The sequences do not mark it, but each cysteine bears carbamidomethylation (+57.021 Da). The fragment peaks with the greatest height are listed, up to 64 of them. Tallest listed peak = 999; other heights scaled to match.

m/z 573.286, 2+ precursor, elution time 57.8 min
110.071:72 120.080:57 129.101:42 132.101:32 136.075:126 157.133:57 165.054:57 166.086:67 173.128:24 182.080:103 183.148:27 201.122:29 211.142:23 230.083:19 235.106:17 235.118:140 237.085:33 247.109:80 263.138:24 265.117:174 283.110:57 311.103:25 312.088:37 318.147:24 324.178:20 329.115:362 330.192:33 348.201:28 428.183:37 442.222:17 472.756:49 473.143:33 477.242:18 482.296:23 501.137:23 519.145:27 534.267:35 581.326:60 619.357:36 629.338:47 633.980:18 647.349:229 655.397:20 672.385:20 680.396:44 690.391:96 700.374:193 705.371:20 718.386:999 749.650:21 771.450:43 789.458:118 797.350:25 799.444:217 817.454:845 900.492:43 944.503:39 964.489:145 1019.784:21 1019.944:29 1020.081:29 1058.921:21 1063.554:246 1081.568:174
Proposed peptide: HPIEGLAVM(+15.99)Y (99%)
Modifications: oxidation on M9
Molecular formula: C52H80N12O15S
Calculated monoisotopic mass: 1144.5587 Da
Intensity explained: 75%
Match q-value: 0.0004
From protein: Protein GPR108 (GPR108, Q9NPR9)
Peak identities:
718.39  b7
817.45  b8
329.12  y2
647.35  b6
799.44  b8-H2O
700.37  b7-H2O
265.12  y2-CH4SO
964.49  b9
235.12  b2
136.08  imm Y
789.46  a8
182.08  y1
690.39  a7
247.11  int(VM(+15.99))
110.07  imm H
581.33  int(PIEGLA)
629.34  b6-H2O
900.49  b9-CH4SO
944.50  y9-CH4SO
428.18  y3
619.36  a6
534.27  b5
330.19  b3-H2O
348.20  b3
183.15  int(PI-CO)
311.10  y2-H2O
318.15  int(AVM(+15.99))
211.14  int(PI)
324.18  b6++
477.24  b4

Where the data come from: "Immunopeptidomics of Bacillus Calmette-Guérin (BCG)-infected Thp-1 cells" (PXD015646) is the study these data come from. Recorded for this sample: organism: Homo sapiens infected with Mycobacterium bovis BCG; strain: THP-1; material: macrophage-like cells (PMA-differentiated); treatment: infection with BCG-GFP; extract: HLA class I-bound peptides (W6/32 immunoprecipitation); fraction: pooled odd HPLC fractions. The peptides were analyzed without enzymatic digestion. The peptides were measured on Orbitrap Fusion Lumos.